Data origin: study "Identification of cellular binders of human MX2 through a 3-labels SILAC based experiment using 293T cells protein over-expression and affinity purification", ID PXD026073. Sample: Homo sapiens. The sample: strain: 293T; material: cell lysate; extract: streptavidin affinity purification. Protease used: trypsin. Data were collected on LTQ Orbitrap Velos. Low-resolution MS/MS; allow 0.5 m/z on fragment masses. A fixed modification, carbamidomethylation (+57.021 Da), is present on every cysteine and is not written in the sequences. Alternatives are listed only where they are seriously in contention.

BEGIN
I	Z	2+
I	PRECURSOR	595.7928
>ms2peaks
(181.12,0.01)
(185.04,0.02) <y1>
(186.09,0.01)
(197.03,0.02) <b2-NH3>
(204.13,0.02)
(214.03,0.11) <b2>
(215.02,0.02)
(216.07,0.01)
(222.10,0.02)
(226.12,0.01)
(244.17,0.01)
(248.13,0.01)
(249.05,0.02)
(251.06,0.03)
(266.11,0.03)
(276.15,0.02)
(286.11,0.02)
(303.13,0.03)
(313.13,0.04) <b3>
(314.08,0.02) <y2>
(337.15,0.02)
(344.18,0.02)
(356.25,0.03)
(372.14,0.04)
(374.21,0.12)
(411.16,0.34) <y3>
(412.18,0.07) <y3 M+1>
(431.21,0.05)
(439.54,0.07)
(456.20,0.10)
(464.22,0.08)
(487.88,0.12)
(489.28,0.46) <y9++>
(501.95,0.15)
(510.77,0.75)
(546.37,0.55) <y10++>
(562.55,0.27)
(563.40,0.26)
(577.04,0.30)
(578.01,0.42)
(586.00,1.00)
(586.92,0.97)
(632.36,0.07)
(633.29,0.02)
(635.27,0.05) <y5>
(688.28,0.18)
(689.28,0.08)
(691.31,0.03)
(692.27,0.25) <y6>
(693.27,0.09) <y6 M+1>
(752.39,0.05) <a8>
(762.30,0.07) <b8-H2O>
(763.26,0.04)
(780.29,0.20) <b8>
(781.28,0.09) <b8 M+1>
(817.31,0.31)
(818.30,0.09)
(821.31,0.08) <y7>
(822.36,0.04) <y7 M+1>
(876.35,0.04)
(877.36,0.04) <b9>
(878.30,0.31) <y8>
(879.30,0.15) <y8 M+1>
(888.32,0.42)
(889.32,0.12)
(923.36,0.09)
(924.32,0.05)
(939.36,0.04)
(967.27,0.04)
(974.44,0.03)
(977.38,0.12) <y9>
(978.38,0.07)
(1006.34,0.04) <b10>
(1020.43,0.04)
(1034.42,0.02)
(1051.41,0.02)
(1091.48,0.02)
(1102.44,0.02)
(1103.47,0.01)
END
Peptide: VNVGEGSHPER[Label:13C(6)15N(4)]
Posterior probability: 0.99
Chemical formula: C42[13C]6H77N13[15N]4O18
Intensity explained: 32%
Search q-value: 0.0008
Source protein: Filamin-C (FLNC, Q14315)
Precursor neutral mass: 1189.571 Da
Residues the ladder does not order: S7-H8